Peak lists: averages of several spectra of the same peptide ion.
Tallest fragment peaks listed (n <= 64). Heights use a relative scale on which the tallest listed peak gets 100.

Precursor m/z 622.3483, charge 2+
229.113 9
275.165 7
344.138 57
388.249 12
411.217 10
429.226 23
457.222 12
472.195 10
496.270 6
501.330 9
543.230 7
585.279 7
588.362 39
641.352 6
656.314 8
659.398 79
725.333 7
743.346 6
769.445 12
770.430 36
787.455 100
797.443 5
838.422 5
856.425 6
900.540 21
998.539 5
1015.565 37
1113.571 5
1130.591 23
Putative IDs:
1. LDDIQASLLQK, 99%
Explained intensity: 94%
Bond coverage: 9 of 10
Interpreted peaks:
229.113 9 b2
275.165 7 y2
344.138 57 b3
388.249 12 y3
411.217 10 ?
429.226 23 a4
457.222 12 b4
472.195 10 internal DDIQ
496.270 6 ?
501.330 9 y4
543.230 7 ?
585.279 7 b5
588.362 39 y5
641.352 6 ?
656.314 8 b6
659.398 79 y6
725.333 7 b7-H2O
743.346 6 b7
769.445 12 y7-H2O
770.430 36 y7-NH3
787.455 100 y7
797.443 5 ?
838.422 5 b8-H2O
856.425 6 b8
900.540 21 y8
998.539 5 y9-NH3
1015.565 37 y9
1113.571 5 y10-NH3
1130.591 23 y10

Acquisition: The sample originates from Zea mays. Spectra were acquired by CID fragmentation.